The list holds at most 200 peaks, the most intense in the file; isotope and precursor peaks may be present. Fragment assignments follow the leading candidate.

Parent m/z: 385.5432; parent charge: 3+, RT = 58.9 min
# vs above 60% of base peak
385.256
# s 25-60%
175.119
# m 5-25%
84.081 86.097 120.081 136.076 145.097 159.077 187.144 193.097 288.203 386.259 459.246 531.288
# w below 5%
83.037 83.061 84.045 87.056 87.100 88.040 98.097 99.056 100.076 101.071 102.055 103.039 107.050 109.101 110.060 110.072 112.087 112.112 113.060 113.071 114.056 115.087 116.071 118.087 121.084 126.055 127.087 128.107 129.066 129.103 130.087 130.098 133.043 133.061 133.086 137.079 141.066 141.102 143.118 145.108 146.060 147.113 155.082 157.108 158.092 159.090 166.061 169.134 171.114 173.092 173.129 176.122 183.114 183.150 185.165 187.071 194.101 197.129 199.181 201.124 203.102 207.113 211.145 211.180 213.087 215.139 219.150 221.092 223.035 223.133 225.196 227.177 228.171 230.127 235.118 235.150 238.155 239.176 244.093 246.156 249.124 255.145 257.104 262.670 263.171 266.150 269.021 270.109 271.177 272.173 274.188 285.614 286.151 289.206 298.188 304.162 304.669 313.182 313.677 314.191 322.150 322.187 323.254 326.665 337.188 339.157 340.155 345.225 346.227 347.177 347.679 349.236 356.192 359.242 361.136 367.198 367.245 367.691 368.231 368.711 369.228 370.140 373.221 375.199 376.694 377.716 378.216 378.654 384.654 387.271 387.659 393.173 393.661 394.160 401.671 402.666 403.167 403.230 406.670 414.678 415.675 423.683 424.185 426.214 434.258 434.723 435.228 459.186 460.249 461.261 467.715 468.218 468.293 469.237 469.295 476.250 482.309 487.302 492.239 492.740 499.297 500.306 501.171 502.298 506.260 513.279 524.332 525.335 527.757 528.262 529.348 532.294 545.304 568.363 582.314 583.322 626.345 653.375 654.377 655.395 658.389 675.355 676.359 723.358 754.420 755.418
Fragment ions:
y1 +R 175.119
y2 +I 288.203
y3 +V 387.271
y4 +H 524.332
y4^2 262.670
y5 +E 653.375
y6 +T 754.420
y6^2 377.716
y7^2 +L 434.258
b2 +DA 187.071
y1-18 157.108
y1-17 158.092
y2-17 271.177
y6-18^2 368.711
b3-18 270.109
a1 88.040
a2 159.077
imm(E-18) 84.045
imm(L/I) 86.097
imm(E) 102.055
imm(H) 110.072
imm(R-17) 112.087
imm(L/I) isotope 87.100
y1 isotope 176.122
y4^2 isotope 263.171
y2 isotope 289.206
y6^2 isotope 378.216
y4 isotope 525.335
y5 isotope 654.377
y6 isotope 755.418
Peptide: DATLTEHVIR
Probability: 99%
Molecular formula: C49H83N15O17 | Calculated mass: 1153.6091 Da | Mass error: -1.2 ppm | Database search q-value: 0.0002 | Taxon: Mus musculus | Order not shown by the fragments: D1-A2

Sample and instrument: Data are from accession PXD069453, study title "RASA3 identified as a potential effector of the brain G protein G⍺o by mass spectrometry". Sample source (organism): Mus musculus. Conditions of this sample: material: whole brain lysate immunoprecipitate; treatment: anti-Gαo IP, GDP; dose: 100 µM nucleotide; extract: gel plug in-gel tryptic digest. Peptides were produced with trypsin as the protease. Instrument: Q Exactive Plus.